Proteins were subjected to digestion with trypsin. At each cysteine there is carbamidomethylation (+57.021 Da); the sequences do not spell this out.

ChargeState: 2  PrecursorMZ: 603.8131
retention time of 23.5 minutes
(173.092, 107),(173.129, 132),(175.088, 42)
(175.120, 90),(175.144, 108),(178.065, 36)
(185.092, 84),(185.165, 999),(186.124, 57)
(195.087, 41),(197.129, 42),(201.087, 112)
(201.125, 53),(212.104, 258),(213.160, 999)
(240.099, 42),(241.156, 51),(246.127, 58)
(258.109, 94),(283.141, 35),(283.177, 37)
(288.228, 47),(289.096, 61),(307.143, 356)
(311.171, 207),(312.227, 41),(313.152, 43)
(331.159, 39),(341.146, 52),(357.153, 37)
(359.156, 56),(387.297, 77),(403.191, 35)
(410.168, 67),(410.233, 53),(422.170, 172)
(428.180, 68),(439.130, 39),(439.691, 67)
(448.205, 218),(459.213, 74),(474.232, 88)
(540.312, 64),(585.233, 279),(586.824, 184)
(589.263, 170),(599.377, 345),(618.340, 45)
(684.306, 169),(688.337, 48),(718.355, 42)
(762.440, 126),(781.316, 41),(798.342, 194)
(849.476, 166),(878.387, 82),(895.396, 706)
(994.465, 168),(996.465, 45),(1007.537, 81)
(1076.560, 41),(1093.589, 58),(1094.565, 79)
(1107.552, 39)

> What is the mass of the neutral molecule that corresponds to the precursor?
By the relation M = (m/z − 1.00728) × 2, M is 1205.612 Da.

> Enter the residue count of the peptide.
It contains 10 residues.

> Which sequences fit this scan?
VIVPNVYDCK - high, 99%

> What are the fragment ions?
185.165 (a2), 213.160 (b2), 895.396 (y7), 307.143 (y2), 585.233 (y4), 212.104 (int. PN), 448.205 (y7++), 311.171 (int. VPN), 798.342 (y6), 422.170 (y3), 589.263 (int. PNVYD), 684.306 (y5), 994.465 (y8), 474.232 (int. PNVY), 439.691 (y7-NH3++), 197.129 (int. VP), 312.227 (b3), 781.316 (y6-NH3), 1107.552 (y9), 439.130 (int. YDC)

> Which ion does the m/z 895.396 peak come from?
mz=895.396; ion=y7; description=the last 7 residues (PNVYDCK), charge 1+

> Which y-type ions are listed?
y2, y3, y4, y5, y6, y7, y8 and y9.

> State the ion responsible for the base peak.
Ion: a2. m/z: 185.165. Corresponds to the first 2 residues (VI), charge 1+, minus CO.

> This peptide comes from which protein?
WAP domain-containing protein (M3Z1Q0, Mustela putorius), residues 31 to 40.